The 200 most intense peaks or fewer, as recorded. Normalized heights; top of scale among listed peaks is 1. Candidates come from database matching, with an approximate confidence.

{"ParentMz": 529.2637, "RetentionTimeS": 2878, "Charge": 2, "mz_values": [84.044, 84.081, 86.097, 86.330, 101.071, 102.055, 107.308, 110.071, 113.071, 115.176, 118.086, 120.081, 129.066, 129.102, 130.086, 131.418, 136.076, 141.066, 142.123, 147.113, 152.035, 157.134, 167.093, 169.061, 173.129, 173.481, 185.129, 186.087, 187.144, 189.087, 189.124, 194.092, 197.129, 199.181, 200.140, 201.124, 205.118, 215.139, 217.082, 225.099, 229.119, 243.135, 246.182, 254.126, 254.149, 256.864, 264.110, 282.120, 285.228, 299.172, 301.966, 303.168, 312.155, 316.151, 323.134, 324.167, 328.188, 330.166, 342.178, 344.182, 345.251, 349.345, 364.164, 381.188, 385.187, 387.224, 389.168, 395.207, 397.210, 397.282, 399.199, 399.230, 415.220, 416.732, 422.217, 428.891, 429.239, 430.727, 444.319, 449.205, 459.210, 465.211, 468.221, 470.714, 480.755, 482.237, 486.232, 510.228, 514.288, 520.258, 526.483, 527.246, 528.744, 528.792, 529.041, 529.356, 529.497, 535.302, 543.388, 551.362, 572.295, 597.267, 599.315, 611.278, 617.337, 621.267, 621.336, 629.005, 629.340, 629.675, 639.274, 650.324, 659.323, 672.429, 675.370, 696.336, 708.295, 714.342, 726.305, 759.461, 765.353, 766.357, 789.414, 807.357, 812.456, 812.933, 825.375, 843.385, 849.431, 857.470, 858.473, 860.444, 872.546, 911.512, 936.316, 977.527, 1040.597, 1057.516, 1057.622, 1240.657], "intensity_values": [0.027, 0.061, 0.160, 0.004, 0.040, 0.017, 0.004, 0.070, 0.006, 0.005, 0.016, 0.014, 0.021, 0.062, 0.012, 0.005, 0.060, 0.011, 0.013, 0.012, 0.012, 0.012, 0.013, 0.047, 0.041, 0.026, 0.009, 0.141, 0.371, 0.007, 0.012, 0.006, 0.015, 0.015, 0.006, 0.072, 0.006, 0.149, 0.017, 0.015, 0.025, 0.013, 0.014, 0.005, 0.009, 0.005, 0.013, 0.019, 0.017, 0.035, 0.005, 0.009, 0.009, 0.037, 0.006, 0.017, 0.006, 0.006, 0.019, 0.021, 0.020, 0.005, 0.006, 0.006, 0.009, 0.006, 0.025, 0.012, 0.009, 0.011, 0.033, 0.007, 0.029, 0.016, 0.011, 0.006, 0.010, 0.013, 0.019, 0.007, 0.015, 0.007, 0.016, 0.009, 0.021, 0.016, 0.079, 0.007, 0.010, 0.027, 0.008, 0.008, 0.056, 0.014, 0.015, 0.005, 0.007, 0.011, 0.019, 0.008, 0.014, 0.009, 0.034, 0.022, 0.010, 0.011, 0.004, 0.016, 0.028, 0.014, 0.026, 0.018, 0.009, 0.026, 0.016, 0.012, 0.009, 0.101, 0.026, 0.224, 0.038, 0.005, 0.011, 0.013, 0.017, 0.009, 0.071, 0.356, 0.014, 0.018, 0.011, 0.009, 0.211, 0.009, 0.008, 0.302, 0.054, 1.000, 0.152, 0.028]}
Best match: TLEDLSGHSV, probability 0.99
Modified residues: none
Calculated mass: 1056.5088 Da
Error: +3.9 ppm
Matched intensity: 50%
Neutral mass: 1056.513 Da
Residues the ladder does not order: T1-L2
Fragment matches: E-H2O immonium 84.044 | L/I immonium 86.097 | E immonium 102.055 | H immonium 110.071 | y1 118.086 | a2 187.144 | b2-H2O 197.129 | y2 205.118 | b2 215.139 | SGH-H2O internal 264.110 | SGH internal 282.120 | DLS internal 316.151 | y3-H2O 324.167 | y3 342.178 | b3 344.182 | y4-H2O 381.188 | LSGH internal 395.207 | y4 399.199 | b4 459.210 | y5-H2O 468.221 | y5 486.232 | precursor-H2O(2+) 520.258 | b5 572.295 | y6 599.315 | b6 659.323 | y7-H2O 696.336 | y7 714.342 | y8-H2O 825.375 | y8 843.385 | precursor 1057.516
Looks chimeric with: GQISEVVVVK/2 at m/z 529.32, with y1 147.113 | b2 186.087 | y2 246.182 | b3 299.172 | y3 345.251 | y4 444.319 | y5 543.388 | y6 672.429 | y7 759.461 | b8 812.456 | y8 872.546

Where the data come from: The specimen is from Homo sapiens. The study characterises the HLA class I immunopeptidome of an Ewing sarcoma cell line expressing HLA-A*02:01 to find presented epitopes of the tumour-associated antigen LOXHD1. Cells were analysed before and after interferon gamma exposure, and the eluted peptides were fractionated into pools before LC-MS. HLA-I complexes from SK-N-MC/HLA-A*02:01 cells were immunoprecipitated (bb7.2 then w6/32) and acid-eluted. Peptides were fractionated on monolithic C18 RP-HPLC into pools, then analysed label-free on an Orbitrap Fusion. Enzyme: none (no digestion step). Instrument | Orbitrap Fusion.